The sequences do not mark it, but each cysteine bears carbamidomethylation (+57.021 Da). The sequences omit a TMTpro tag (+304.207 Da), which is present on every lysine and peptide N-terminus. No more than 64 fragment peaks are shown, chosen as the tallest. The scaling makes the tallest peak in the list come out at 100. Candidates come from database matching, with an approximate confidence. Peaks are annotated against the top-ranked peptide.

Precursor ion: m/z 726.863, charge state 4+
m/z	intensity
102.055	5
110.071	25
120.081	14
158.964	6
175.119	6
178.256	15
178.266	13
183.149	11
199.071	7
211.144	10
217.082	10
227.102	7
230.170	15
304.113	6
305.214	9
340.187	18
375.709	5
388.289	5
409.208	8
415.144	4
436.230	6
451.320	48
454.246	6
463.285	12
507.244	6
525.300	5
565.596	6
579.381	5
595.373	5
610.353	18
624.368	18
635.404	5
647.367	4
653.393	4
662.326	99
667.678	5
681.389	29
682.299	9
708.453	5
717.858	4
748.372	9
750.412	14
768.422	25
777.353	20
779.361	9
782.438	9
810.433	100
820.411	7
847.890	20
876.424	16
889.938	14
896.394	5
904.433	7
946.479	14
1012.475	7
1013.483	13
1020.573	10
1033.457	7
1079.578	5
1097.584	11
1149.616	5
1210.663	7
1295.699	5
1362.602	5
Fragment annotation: 175.119 [y1], 436.230 [y3], 662.326 [y5], 777.353 [y6], 876.424 [y7], 1013.483 [y8], 507.244 [y8^2], 779.361 [y12^2], 847.890 [y13^2], 565.596 [y13^3], 904.433 [y14^2], 1012.475 [y16^2], 463.285 [b2], 610.353 [b3], 681.389 [b4], 768.422 [b5], 1097.584 [b8], 1210.663 [b9], 889.938 [b13^2], 946.479 [b14^2], 748.372 [b17^3], 750.412 [b5-H2O], 1079.578 [b8-H2O], 653.393 [a4], 199.071 [internal SE-H2O], 217.082 [internal SE], 227.102 [internal PE], 102.055 [immonium E], 110.071 [immonium H], 120.081 [immonium F], 305.214 [tag ion]
Putative peptide: GTFASLSELHCDRLHVDPENFR
Conf.: almost certain
Mods: only the fixed ones
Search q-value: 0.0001
From protein: Beta-globin (Hbbt1, A8DUP5)
Protein positions: 84-105
Species: Mus musculus
Neutral mass: 2903.423 Da
Order taken from the database: G1-T2, S7-E8, C11-R13, P18-E19, N20-F21

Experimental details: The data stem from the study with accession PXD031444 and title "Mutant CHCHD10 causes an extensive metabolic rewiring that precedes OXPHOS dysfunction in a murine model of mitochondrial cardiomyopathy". Organism: Mus musculus. The study asks how mutant CHCHD10 drives metabolic rewiring and the mitochondrial integrated stress response in the heart before bioenergetic failure. Heart tissue from CHCHD10 knock-in mutant mice and wild-type controls was profiled by proteomics. Sample details: material: heart. Proteins were cut into peptides with trypsin. MS2 spectra: HCD, acquired on Orbitrap Fusion Lumos.